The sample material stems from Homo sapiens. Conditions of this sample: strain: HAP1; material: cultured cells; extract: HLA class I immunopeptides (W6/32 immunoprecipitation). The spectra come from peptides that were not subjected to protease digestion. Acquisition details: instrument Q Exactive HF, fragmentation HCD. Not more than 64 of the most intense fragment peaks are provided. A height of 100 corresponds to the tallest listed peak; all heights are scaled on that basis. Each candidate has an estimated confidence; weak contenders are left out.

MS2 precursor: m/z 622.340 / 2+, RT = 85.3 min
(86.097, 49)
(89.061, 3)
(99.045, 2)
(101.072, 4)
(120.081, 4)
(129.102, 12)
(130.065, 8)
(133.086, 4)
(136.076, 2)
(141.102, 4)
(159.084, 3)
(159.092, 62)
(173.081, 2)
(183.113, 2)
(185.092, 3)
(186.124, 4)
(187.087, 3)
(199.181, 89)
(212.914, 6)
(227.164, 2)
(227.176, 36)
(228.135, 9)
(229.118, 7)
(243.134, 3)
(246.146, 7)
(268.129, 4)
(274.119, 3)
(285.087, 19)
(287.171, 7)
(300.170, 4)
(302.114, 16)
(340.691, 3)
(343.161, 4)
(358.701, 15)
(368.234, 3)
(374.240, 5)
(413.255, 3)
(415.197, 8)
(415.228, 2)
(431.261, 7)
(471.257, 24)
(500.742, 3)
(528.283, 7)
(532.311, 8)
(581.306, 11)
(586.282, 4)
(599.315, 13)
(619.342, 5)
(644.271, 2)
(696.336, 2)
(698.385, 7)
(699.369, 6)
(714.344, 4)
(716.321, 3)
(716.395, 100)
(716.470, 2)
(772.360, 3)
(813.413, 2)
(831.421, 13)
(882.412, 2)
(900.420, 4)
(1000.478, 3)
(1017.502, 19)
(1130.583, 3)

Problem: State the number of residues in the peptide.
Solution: Number of residues: 11.

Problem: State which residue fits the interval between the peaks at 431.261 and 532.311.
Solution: The spacing of 101.050 matches threonine (T), whose residue mass is 101.048.

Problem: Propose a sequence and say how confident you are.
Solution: LLWDPSTGKQV
Match probability: 0.99

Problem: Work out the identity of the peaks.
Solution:
- imm L/I, 86.097
- imm Q, 101.072
- imm W, 159.092
- int(PS), 185.092
- int(GK), 186.124
- a2, 199.181
- b2, 227.176
- y2-H2O, 228.135
- y2-NH3, 229.118
- y2, 246.146
- int(WD-CO), 274.119
- int(TGK), 287.171
- int(LW), 300.170
- int(WD), 302.114
- int(PSTG), 343.161
- y7++, 358.701
- y3, 374.240
- b3, 413.255
- int(LWD), 415.197
- int(TGKQ), 415.228
- y4, 431.261
- int(PSTGK), 471.257
- y9-NH3++, 500.742
- b4, 528.283
- y5, 532.311
- int(PSTGKQ), 599.315
- y6, 619.342
- y7-H2O, 698.385
- y7-NH3, 699.369
- y7, 716.395
- b7, 813.413
- y8, 831.421
- y9-NH3, 1000.478
- y9, 1017.502
- y10, 1130.583